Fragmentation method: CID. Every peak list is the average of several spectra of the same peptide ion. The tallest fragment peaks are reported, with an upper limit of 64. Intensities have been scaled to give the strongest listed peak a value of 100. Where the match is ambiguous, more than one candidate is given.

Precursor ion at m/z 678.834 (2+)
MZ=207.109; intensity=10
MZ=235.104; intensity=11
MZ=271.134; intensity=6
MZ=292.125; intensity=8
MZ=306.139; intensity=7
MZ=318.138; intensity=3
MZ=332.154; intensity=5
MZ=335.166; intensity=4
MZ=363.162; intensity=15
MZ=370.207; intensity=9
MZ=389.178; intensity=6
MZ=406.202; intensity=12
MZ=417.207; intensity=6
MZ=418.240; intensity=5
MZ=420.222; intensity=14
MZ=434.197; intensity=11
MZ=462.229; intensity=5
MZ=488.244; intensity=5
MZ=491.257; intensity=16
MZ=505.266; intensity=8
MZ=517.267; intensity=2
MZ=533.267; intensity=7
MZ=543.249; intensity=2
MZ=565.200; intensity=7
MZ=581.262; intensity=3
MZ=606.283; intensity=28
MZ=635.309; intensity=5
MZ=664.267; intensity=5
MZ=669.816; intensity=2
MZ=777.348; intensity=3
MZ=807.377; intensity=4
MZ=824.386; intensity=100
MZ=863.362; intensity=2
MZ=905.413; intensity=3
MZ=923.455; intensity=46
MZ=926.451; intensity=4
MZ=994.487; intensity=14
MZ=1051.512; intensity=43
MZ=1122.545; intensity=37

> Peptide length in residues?
Residue count: 13.

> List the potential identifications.
* AYAGAVFADAC[Carbamidomethyl]LK	0.99

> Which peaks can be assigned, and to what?
824.39: y7, 923.46: y8, 1051.51: y10, 1122.55: y11, 606.28: y5, 491.26: y4, 363.16: b4, 420.22: y3, 994.49: y9, 406.20: a5, 434.20: b5, 235.10: b2, 207.11: a2, 505.27: a6, 292.13: int(YAG), 533.27: b6, 306.14: b3, 462.23: y8^2, 335.17: a4, 669.82: precursor-H2O^2

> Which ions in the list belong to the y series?
y3, y4, y5, y7, y8, y9, y10 and y11.

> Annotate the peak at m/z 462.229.
The peak at m/z 462.229 comes from y8^2, that is, the last 8 residues (VFADACLK), charge 2+.

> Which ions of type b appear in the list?
b2, b3, b4, b5 and b6.